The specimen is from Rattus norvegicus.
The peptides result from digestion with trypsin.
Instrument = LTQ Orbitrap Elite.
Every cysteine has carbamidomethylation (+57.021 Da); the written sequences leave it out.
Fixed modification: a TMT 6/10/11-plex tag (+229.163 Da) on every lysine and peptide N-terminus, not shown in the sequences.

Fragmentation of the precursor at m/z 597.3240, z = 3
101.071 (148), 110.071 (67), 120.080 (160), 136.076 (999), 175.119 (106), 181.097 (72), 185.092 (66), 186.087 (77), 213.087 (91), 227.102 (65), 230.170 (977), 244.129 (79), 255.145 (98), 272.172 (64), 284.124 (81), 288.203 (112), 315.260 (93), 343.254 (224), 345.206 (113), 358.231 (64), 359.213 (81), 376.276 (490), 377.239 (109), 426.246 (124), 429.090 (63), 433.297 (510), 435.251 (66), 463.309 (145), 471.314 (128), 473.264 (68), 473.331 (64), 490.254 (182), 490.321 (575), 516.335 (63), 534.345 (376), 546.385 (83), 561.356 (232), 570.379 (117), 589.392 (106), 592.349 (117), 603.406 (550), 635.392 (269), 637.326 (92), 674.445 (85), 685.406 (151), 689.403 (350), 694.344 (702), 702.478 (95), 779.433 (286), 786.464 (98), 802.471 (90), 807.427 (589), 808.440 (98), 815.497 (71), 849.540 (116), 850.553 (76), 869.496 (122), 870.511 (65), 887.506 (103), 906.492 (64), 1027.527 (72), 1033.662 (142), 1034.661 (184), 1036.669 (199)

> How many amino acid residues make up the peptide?
Its length is 12 residues.

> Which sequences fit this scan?
EMFGLYGQTTGK
How sure: very high, 99%

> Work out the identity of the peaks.
- 101.071: imm Q
- 120.080: imm F
- 136.076: imm Y
- 230.170: tag ion
- 359.213: b1
- 376.276: y1
- 433.297: y2
- 490.254: b2
- 516.335: y3-H2O
- 534.345: y3
- 635.392: y4
- 637.326: b3
- 694.344: b4
- 779.433: a5
- 807.427: b5

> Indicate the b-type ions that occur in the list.
b1, b2, b3, b4 and b5.

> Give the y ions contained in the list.
y1, y2, y3 and y4.

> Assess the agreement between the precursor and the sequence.
The theoretical value, m/z 597.3235, yields a relative error of +0.9 ppm.